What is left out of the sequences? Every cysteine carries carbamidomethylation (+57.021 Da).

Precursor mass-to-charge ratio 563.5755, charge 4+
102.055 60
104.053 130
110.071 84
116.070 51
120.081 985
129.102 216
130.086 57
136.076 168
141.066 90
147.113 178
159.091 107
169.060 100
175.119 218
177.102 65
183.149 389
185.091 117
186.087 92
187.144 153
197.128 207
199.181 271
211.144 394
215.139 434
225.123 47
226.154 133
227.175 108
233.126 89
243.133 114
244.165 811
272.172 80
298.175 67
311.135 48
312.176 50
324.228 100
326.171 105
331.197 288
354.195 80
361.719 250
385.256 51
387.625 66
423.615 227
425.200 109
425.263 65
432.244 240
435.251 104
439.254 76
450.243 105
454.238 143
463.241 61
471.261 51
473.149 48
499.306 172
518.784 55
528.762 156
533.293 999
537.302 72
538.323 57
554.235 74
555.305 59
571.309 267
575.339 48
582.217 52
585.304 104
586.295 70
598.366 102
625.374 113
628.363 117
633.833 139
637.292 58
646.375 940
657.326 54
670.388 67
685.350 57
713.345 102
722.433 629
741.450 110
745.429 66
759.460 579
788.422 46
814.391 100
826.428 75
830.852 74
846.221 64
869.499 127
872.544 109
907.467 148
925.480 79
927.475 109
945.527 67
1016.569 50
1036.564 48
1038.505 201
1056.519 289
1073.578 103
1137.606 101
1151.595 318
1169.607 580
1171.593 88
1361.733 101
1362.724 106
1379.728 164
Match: ELTLM[Oxidation]ALHMIPLILLTTSPK, 99%
Modifications: oxidation on M5; Monoisotopic mass: 2250.2731 Da; Precursor mass error: -0.1 ppm; Bonds covered: 14 of 19; Residues whose order the peaks leave open: E1-L2, T3-L7
Fragment matches:
102.055,a1
104.053,imm(M)
110.071,imm(H)
129.102,y1-H2O
130.086,y1-NH3
147.113,y1
183.149,int IP-CO
185.091,int SP
199.181,int LI-CO
211.144,int IP
215.139,a2
225.123,b2-H2O
226.154,y2-H2O
227.175,int LI
243.133,b2
244.165,y2
324.228,int IPL
326.171,b3-H2O
331.197,y3
432.244,y4
439.254,b4-H2O
454.238,b8-H2O^2+
463.241,b8^2+
528.762,b9^2+
533.293,y5
585.304,b10^2+
586.295,b5-H2O
628.363,y6-H2O
633.833,b11^2+
646.375,y6
657.326,b6-H2O
670.388,y18^3+
741.450,y7-H2O
759.460,y7
788.422,b7
872.544,y8
907.467,b8-H2O
925.480,b8
1038.505,b9-H2O
1056.519,b9
1151.595,b10-H2O
1169.607,b10
1361.733,b12-H2O
1379.728,b12
Probable co-eluting peptide: ANPYSSFSTLLGFFPSIIHR, 4+, precursor 564.30. Ions: y1 175.119, b2 186.087, y2 312.176, y3 425.263, y5 625.374, y6 722.433, y7 869.499, y8 1016.569

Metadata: Sample species: Mus musculus. The sample: genotype: wild type; material: heart; extract: integral membrane fraction (carbonate-extracted); time: adult. Cleavage enzyme: trypsin.